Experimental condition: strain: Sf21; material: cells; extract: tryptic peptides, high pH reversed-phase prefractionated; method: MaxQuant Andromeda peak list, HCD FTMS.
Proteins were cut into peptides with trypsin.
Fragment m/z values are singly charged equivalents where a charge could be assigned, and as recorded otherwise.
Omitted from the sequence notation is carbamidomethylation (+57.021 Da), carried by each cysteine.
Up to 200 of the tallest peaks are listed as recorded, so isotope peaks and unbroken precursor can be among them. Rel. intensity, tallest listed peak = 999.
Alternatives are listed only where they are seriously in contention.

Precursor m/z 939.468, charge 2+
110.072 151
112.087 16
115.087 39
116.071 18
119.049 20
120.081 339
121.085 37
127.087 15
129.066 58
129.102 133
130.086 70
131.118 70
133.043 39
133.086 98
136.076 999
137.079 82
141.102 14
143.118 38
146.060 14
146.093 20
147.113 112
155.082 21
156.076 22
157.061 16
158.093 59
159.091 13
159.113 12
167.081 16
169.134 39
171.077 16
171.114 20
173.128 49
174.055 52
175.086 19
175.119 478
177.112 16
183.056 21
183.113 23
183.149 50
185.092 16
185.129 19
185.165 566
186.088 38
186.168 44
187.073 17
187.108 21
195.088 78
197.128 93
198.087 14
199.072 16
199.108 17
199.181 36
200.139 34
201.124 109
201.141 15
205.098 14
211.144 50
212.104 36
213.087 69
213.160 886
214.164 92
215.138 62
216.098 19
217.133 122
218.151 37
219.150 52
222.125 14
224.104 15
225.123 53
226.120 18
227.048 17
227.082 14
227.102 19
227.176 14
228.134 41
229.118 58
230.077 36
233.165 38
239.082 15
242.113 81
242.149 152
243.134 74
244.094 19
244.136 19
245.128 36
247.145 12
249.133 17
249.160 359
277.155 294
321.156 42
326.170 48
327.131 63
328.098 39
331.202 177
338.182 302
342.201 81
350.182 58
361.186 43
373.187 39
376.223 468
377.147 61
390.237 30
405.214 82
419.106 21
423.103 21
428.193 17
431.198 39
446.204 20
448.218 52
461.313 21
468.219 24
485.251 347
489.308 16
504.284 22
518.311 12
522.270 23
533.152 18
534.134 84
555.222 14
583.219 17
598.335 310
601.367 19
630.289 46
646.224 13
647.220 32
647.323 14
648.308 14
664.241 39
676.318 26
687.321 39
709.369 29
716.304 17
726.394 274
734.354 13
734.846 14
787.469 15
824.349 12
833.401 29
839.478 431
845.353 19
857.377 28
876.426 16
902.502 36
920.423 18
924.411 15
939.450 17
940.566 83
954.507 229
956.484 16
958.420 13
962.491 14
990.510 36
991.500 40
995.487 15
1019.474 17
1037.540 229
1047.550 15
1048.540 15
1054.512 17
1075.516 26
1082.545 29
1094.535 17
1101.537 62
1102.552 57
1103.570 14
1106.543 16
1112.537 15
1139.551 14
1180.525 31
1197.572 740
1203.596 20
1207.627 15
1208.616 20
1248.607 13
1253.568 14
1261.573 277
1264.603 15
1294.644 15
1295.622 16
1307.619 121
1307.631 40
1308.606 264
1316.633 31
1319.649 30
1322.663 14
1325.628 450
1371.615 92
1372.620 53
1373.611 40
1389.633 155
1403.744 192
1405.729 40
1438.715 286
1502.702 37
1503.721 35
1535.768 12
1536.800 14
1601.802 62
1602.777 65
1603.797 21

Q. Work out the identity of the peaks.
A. Imm-R-NH3 112.09, Imm-F 120.08, Imm-F 13C 121.09, Imm-C(cam) 133.04, Imm-Y 136.08, Imm-Y 13C 137.08, y1-NH3 158.09, y1 175.12, a2 185.17, a2 13C 186.17, internal DL-CO 201.12, b2 213.16, b2 13C 214.16, internal DL 229.12, internal LQ 242.15, internal LY-CO 249.16, internal LY 277.16, y2-NH3 321.16, y2 338.18, b3 376.22, internal LYL 390.24, internal YLQ 405.21, internal CM[Oxidation]D 423.10, a4 461.31, y3 485.25, b4 489.31, y4 598.34, y5-NH3 709.37, y5 726.39, y6 839.48, y7 954.51, y8-CH4SO 1037.54, y8 1101.54, y9-CH4SO 1197.57, y9 1261.57, y10-CH4SO 1325.63, y10-H2O 1371.62, y10-H2O 13C 1372.62, y10 1389.63, y11-CH4SO 1438.72, y11 1502.70

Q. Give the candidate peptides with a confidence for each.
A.
* VLYLQCM[Oxidation]DLQLFYR (99%)